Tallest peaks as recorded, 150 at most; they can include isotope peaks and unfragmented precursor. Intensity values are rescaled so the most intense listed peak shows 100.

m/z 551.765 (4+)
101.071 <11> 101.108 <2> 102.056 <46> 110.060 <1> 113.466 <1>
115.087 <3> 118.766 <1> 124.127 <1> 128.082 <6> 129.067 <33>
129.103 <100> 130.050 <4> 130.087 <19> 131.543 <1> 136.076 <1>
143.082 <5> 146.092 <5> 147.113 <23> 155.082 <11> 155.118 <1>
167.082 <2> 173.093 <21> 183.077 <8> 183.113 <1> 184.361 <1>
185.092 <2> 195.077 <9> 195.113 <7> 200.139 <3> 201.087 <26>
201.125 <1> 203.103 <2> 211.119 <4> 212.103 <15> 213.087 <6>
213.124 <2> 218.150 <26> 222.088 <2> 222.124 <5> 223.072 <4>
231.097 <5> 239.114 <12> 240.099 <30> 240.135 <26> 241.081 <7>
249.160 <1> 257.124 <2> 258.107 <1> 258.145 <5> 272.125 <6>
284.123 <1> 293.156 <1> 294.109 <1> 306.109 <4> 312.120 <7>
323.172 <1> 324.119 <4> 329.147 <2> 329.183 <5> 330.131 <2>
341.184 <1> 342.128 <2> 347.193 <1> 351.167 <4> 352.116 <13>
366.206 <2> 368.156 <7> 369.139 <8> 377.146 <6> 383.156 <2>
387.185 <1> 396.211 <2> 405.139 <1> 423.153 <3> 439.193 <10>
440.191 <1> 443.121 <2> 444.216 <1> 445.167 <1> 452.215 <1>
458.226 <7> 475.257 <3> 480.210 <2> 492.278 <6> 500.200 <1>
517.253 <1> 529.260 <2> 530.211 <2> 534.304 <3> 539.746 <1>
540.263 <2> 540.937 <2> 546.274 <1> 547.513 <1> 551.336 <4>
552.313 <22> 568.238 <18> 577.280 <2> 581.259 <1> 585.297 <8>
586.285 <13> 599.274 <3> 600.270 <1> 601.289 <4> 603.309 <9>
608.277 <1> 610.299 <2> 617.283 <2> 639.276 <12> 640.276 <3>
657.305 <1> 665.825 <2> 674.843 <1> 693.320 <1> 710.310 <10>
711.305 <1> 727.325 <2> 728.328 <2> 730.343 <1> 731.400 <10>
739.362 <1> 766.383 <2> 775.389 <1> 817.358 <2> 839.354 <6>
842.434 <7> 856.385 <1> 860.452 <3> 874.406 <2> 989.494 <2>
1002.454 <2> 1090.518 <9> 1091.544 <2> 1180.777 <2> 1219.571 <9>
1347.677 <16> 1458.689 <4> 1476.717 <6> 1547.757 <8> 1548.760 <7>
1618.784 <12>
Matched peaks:
ion	m/z
y1 +K	147.113
y2 +A	218.150
y3 +E	347.193
y4 +Q	475.257
y5 +Q	603.309
y6 +K	731.400
y6 2+	366.206
y7 +E	860.452
y8 +E	989.494
y9 +T	1090.518
y10 +E	1219.571
y10 2+	610.299
y11 +K	1347.677
y12 +E	1476.717
y13 +A	1547.757
y14 +A	1618.784
y14 3+	540.263
y15 2+ +E	874.406
b2 +QQ	257.124
b11 2+	608.277
y1-H2O	129.103
y1-NH3	130.087
y2-H2O	200.139
y2-NH3	201.125
y3-H2O	329.183
y4-NH3	458.226
y5-H2O	585.297
y5-NH3	586.285
y5-H2O 2+	293.156
y7-H2O	842.434
y10-H2O 2+	601.289
y11-NH3 2+	665.825
y12-H2O	1458.689
y12-NH3 2+	730.343
b2-H2O	239.114
b2-NH3	240.099
b3-H2O	368.156
b3-NH3	369.139
b4-H2O	439.193
b5-H2O	568.238
b6-H2O	639.276
b7-H2O	710.310
b8-H2O	839.354
b11-H2O 2+	599.274
b15-H2O 2+	856.385
a1	101.071
precursor-NH3 4+	547.513
internal AA-CO	115.087
internal AA	143.082
internal EA-CO	173.093
internal EA-H2O	183.077
internal EA	201.087
internal ET-CO	203.103
internal ET-H2O	213.087
internal ET	231.097
internal EK-H2O	240.135
internal QE	258.107
internal EK	258.145
internal AEA	272.125
internal EAE-H2O	312.120
internal QEA	329.147
internal EAE	330.131
internal EKE	387.185
imm(K)	101.108
imm(E)	102.056
b6-H2O M+1	640.276
y13 M+1	1548.760
ID: QQEAEAAEKETEEKQQEAK 99%
Molecular formula: C89H146N26O39 | Theoretical neutral mass: 2203.0240 Da | Share of listed intensity explained: 72% | Backbone bonds with an ion: 16 of 18 | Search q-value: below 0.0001 | From protein: P83100 family protein (FUT82_03495, A0AAE6M6X1) | Residues whose order the peaks leave open: E3-A4

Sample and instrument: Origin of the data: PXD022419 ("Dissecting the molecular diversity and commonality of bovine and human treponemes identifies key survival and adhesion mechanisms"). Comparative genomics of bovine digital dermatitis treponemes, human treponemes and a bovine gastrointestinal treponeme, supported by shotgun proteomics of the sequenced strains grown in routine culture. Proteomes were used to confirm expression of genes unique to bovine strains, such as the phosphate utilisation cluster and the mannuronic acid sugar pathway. The sample: material: cell pellet. Enzyme: trypsin. Instrument for these spectra: Q Exactive.